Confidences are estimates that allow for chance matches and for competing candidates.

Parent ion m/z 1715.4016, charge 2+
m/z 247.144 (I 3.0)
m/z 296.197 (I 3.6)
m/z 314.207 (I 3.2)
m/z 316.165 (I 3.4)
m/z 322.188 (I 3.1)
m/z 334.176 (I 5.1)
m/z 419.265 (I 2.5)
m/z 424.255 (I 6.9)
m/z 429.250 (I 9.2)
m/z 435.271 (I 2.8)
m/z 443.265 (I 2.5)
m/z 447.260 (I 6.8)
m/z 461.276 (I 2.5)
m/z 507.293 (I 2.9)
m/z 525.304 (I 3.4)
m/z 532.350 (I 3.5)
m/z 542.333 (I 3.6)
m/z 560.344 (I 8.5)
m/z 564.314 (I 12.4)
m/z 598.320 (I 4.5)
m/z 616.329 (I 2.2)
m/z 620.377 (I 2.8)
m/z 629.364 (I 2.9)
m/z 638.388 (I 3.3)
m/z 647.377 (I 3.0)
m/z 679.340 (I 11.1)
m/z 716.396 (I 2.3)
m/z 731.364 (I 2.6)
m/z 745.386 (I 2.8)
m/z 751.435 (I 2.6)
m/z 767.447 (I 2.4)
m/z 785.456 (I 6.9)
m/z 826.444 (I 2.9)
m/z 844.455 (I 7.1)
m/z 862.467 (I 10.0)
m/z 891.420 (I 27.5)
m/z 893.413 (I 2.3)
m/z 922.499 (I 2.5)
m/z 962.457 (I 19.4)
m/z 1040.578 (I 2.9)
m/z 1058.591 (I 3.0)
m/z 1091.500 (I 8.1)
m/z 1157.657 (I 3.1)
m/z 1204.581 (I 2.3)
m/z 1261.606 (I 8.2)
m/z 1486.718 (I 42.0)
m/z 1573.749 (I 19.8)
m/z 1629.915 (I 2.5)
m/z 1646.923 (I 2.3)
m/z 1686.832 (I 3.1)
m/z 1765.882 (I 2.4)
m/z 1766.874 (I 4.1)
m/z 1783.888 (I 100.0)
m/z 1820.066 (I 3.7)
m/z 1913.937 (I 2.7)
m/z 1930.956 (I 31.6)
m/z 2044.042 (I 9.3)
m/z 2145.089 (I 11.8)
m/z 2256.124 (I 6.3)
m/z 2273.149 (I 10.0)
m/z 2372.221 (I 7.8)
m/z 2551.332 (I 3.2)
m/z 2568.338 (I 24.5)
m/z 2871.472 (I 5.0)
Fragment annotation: 247.14 b2+, 296.20 internal PVV, 314.21 internal SLI, 316.17 b3-H2O+, 322.19 y2+, 334.18 b3+, 419.27 a4+, 424.26 internal QPVV, 429.25 b4-H2O+, 435.27 y3+, 447.26 b4+, 525.30 internal PVVQT, 532.35 a5+, 542.33 b5-H2O+, 560.34 b5+, 564.31 y4+, 629.36 b6-H2O+, 638.39 internal PVVQTL, 647.38 b6+, 679.34 y5+, 716.40 b7-H2O+, 844.46 b8-H2O+, 862.47 b8+, 891.42 y7+, 962.46 y8+, 1040.58 b10-H2O+, 1058.59 b10+, 1091.50 y9+, 1157.66 b11+, 1204.58 y10+, 1261.61 y11+, 1486.72 y13+, 1573.75 y14+, 1646.92 b15+, 1686.83 y15+, 1765.88 y16-H2O+, 1766.87 y16-NH3+, 1783.89 y16+, 1913.94 y17-NH3+, 1930.96 y17+, 2044.04 y18+, 2145.09 y19+, 2256.12 y20-NH3+, 2273.15 y20+, 2372.22 y21+, 2568.34 y23+
Peptide call: FVSLISSQPVVQTLFPLSPQGLEAPDDEIFR
Assignment confidence: high, 99%
Next best: none
Elemental formula: C158H245N37O48; Bond coverage: 24 of 30; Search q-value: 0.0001; Organism: Synechocystis sp.; Order not shown by the fragments: F1-V2, S7-Q8, P9-V10, P19-Q20, P25-D26, F30-R31

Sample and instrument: organism=Synechocystis sp. PCC 6803 substr. GT-I. The sample: strain: PCC 6803 substrain GT-I; material: cells; medium: BG-11; setting: turbidostat photobioreactor, artificial day-night light regime, 7% CO2. Enzyme used for proteolysis: trypsin. The spectra come from Q Exactive HF, and fragmentation was by HCD.